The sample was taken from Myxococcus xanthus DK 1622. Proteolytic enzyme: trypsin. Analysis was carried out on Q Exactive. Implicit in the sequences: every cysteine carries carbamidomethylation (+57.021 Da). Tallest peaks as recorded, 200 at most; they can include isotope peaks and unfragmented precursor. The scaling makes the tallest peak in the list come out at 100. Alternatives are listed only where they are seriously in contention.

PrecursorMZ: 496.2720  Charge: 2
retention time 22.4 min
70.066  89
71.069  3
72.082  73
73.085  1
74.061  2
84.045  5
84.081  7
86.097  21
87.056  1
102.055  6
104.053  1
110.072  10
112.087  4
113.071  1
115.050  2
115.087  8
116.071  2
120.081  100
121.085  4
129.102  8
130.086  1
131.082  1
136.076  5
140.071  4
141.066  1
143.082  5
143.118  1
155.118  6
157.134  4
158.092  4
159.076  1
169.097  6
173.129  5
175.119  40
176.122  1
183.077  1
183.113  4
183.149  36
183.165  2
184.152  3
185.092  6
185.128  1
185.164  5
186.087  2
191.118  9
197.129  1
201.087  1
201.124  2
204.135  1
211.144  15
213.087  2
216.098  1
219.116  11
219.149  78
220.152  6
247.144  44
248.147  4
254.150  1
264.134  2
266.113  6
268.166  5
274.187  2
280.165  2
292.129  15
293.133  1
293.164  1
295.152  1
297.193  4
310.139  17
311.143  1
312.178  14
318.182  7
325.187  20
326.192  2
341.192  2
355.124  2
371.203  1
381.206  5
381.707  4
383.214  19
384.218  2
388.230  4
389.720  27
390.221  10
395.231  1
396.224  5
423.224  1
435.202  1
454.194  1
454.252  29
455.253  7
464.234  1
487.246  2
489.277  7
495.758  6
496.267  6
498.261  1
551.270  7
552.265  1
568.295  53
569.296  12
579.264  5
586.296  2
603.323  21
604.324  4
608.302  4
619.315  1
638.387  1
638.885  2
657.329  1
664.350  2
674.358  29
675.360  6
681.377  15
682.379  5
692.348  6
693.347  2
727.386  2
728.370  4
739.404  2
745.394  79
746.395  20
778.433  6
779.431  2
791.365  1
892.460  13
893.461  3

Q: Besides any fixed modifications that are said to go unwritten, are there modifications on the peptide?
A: The answer is no.

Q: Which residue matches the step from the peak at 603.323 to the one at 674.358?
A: The peaks are 71.035 apart, matching alanine (A) with residue mass 71.037.

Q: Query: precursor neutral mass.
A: Evaluating 2 × (m/z − 1.00728) gives 990.529 Da.

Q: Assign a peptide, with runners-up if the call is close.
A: VFAANTNVR (secure, 99%)

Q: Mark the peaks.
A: 72.082 V immonium | 73.085 V immonium iso1 | 74.061 T immonium | 87.056 N immonium | 112.087 R-17 immonium | 115.087 int. AA-28 | 120.081 F immonium | 121.085 F immonium iso1 | 143.082 int. AA | 158.092 y1-17 | 175.119 y1 | 176.122 y1 iso1 | 186.087 int. AN | 216.098 int. NT | 219.149 a2 | 220.152 a2 iso1 | 247.144 b2 | 248.147 b2 iso1 | 274.187 y2 | 318.182 b3 | 371.203 b4-18 | 388.230 y3 | 489.277 y4 | 496.267 precursor^2+ | 586.296 b6-18 | 603.323 y5 | 604.324 y5 iso1 | 657.329 y6-17 | 674.358 y6 | 675.360 y6 iso1 | 727.386 y7-18 | 728.370 y7-17 | 745.394 y7 | 746.395 y7 iso1 | 892.460 y8 | 893.461 y8 iso1

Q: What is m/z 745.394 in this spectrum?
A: The peak at m/z 745.394 is y7: the last 7 residues (AANTNVR), charge 1+.

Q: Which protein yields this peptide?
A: Matrix-associated zinc metalloprotease FibA (fibA, Q1CZD2), residues 141 to 149.

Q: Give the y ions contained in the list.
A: y1, y2, y3, y4, y5, y6, y7 and y8.

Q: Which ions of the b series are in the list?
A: b2 and b3.